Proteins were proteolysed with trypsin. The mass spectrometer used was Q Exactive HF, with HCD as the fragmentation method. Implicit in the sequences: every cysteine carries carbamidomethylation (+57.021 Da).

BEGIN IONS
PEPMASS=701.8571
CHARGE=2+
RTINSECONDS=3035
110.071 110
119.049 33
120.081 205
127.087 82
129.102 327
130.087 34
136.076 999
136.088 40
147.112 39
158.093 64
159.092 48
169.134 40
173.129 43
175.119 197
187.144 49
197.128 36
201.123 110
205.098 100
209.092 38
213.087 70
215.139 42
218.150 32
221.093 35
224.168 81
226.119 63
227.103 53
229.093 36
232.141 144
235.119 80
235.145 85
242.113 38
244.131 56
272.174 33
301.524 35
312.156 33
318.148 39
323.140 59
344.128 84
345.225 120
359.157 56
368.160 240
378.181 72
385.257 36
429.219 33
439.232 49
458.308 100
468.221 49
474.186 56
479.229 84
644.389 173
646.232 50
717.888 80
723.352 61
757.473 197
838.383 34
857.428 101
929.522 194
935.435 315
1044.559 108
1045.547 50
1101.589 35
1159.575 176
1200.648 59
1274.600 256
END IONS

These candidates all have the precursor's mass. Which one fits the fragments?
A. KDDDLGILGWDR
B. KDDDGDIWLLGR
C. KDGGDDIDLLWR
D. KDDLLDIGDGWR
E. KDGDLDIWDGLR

B fits best. Series b and y, matched ions: 8 for A, 13 for B, 5 for C, 6 for D and 5 for E.

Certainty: strong, 90%
Interpreted peaks:
- y11, 1274.600
- y1, 175.119
- y6, 757.473
- y8, 929.522
- y10, 1159.575
- y5, 644.389
- y2, 232.141
- y3, 345.225
- y4, 458.308
- y1-NH3, 158.093
- b2-H2O, 226.119
- b4, 474.186
- b2, 244.131
- b3, 359.157
- b2-NH3, 227.103
- b6, 646.232
- immonium W, 159.092